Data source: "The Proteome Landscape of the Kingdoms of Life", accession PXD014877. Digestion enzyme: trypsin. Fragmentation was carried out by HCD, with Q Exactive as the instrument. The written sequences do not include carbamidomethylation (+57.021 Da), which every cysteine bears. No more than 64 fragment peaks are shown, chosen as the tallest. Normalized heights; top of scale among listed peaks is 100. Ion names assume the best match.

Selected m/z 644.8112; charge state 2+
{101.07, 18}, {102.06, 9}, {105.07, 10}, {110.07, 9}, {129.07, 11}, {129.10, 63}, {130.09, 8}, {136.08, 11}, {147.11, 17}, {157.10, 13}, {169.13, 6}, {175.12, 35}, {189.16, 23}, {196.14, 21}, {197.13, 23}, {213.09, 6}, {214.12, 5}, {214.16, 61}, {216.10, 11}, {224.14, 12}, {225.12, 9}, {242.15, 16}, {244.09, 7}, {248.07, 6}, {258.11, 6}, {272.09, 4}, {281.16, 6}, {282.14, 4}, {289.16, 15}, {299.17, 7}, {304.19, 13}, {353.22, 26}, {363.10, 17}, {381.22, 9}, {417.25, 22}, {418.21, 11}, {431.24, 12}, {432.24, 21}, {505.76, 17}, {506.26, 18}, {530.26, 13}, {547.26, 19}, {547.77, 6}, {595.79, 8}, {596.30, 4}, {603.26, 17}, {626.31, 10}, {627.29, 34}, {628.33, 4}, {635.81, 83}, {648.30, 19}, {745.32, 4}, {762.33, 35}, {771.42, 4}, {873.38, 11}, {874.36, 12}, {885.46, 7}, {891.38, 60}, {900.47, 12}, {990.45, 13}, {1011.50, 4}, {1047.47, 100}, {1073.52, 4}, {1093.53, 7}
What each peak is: y1 at 175.12, y2 at 289.16, y3 at 418.21, y5 at 648.30, y6 at 762.33, y7 at 891.38, y8 at 990.45, y9 at 1047.47, b2 at 242.15, b3 at 299.17, y6-NH3 at 745.32, y7-H2O at 873.38, b2-H2O at 224.14, b2-NH3 at 225.12, b3-H2O at 281.16, b3-NH3 at 282.14, b4-NH3 at 381.22, a1 at 101.07, a2 at 214.16, precursor-H2O++ at 635.81, internal GV-CO at 129.10, internal GV at 157.10, internal NT at 216.10, internal EN at 244.09, Imm-E at 102.06
Best candidate: QIGVENTEENR (prob. 99%)
Molecular formula: C51H85N17O22 | Calculated monoisotopic mass: 1287.6055 Da | Precursor error: +1.8 ppm | Bond coverage: 8 of 10 | Precursor neutral mass: 1287.608 Da | Termini: one end was not made by the enzyme | Order not fixed by the main ion series: Q1-I2, T7-E8